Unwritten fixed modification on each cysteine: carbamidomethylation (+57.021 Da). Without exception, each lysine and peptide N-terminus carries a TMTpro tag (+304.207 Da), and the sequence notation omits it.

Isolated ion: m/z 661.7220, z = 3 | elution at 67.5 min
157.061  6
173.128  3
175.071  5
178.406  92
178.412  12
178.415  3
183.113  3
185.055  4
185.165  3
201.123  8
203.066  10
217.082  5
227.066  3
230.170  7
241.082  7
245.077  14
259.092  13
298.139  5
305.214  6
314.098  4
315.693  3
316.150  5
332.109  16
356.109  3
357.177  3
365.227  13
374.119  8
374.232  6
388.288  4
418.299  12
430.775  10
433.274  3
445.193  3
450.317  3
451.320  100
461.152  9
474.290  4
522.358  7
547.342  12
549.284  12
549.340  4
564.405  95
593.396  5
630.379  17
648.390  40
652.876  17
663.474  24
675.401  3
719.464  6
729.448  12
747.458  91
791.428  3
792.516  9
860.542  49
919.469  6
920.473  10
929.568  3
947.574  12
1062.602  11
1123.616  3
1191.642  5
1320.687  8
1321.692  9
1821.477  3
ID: IETVISDEEVIK
Certainty: firm, 99%
Modifications: only the fixed ones; Chemical formula: C76[13C]14H153N15[15N]4O29; Calculated monoisotopic mass: 1982.1433 Da; Mass error: +0.5 ppm; Explained intensity: 73%; Cleavages seen: 11 of 11; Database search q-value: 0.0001; Taxon: Homo sapiens; Measured neutral mass: 1982.144 Da; Order not shown by the fragments: none
Identified fragments: 173.128 (int(TV-CO)), 175.071 (int(SD-CO)), 183.113 (int(TV-H2O)), 185.055 (int(SD-H2O)), 201.123 (int(TV)), 203.066 (int(SD)), 217.082 (int(DE-CO)), 227.066 (int(DE-H2O)), 241.082 (int(EE-H2O)), 245.077 (int(DE)), 259.092 (int(EE)), 298.139 (int(ISD-H2O)), 305.214 (whole tag), 314.098 (int(SDE-H2O)), 316.150 (int(ISD)), 332.109 (int(SDE)), 356.109 (int(DEE-H2O)), 374.119 (int(DEE)), 418.299 (b1), 445.193 (int(ISDE)), 451.320 (y1), 461.152 (int(SDEE)), 547.342 (b2), 564.405 (y2), 630.379 (b3-H2O), 648.390 (b3), 663.474 (y3), 719.464 (a4), 729.448 (b4-H2O), 747.458 (b4), 792.516 (y4), 860.542 (b5), 929.568 (b6-H2O), 947.574 (b6), 1062.602 (b7), 1123.616 (y7), 1191.642 (b8), 1320.687 (b9), 1321.692 (b9 iso1)

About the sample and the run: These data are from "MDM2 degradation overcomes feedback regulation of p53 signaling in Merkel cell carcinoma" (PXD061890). This sample is of Homo sapiens origin. Proteins were subjected to digestion with trypsin. Acquisition details: instrument Orbitrap Fusion Lumos, fragmentation HCD.